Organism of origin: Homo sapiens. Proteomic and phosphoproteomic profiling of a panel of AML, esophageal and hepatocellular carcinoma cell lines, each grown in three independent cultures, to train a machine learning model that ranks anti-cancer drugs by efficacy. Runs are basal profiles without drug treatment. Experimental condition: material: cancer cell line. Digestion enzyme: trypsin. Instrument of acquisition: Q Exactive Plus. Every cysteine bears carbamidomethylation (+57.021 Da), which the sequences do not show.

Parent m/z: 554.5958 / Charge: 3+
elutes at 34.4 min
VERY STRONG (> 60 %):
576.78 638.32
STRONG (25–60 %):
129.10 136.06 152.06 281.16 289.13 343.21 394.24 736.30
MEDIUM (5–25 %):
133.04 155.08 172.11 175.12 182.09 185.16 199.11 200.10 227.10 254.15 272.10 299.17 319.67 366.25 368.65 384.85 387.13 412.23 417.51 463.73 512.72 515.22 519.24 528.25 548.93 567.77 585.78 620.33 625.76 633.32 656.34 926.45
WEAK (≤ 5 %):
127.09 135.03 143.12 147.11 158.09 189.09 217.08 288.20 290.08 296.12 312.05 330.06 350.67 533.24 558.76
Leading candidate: QAVIPECKPES[Phospho]PAR 0.99
Mods: phosphorylation on S11 | Chemical formula: C67H113N20O25PS | Theoretical neutral mass: 1660.7644 Da | Precursor error: +0.7 ppm | Intensity explained: 69% | Protein match: REST corepressor 2 (RCOR2, Q8IZ40) | Measured neutral mass: 1660.766 Da
Assignments:
  175.12 y1
  343.21 y3
  172.11 y3²⁺
  736.30 y6
  368.65 y6²⁺
  512.72 y8²⁺
  625.76 y10²⁺
  200.10 b2
  299.17 b3
  158.09 y1-NH3
  412.23 y4-H3PO4
  638.32 y6-H3PO4
  319.67 y6-H3PO4²⁺
  926.45 y8-H3PO4
  463.73 y8-H3PO4²⁺
  528.25 y9-H3PO4²⁺
  576.78 y10-H3PO4²⁺
  633.32 y11-H3PO4²⁺
  182.09 b2-H2O
  281.16 b3-H2O
  394.24 b4-H2O
  199.11 int(PE-CO)
  227.10 int(PE)
  289.13 int(CK)
  290.08 int(EC)
  387.13 int(PEC)
  515.22 int(PECK)
  133.04 imm(C(cam))